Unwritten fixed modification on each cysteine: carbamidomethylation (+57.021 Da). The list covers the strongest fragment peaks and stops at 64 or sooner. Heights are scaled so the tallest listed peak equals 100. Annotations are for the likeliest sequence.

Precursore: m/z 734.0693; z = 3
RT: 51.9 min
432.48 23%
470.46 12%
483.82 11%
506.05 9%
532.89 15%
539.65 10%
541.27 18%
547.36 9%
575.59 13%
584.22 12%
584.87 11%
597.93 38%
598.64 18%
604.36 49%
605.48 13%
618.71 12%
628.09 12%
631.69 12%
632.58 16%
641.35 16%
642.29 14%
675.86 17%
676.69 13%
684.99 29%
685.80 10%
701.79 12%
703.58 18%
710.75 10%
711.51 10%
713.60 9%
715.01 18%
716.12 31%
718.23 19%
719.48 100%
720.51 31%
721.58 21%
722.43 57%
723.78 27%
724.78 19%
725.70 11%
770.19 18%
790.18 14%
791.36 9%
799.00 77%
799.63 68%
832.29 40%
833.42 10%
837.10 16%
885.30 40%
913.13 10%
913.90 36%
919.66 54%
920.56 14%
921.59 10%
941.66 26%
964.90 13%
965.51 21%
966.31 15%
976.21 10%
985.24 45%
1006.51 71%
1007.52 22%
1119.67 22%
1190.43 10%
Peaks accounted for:
547.36  y5
604.36  y6
719.48  y7
832.29  y8
919.66  y9
1006.51  y10
1119.67  y11
470.46  b4
506.05  b9(2+)
597.93  b11(2+)
684.99  b13(2+)
799.00  b15(2+)
885.30  b17(2+)
941.66  b18(2+)
985.24  b19(2+)
605.48  y6 iso1
720.51  y7 iso1
833.42  y8 iso1
920.56  y9 iso1
1007.52  y10 iso1
ID: RAIEKLAVEALSSLDGDLSGR (0.99)
Modifications: none
Elemental formula: C93H162N28O33
Cleavages seen: 12 of 20
Source protein: Creatine kinase B-type (Ckb, Q04447)
Position in protein: 152-172
Neutral mass: 2199.186 Da
Order not shown by the fragments: R1-E4, K5-E9, G20-R21

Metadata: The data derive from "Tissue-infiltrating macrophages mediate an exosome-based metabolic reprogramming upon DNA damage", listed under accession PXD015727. Species: Mus musculus. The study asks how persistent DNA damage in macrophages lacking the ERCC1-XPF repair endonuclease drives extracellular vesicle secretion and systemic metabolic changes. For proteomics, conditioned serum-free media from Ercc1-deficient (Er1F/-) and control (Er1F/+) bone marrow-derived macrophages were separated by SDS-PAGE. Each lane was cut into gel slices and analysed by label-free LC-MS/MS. Conditions of this sample: run type: fraction series; material: bone marrow-derived macrophage conditioned medium; medium: serum-free medium; time: 24 hours culture; extract: SDS-PAGE gel slices, in-gel trypsin digest. The digestion used trypsin. Note that the instrument was LTQ Orbitrap. The fragment scans are low resolution (about ±0.5 m/z).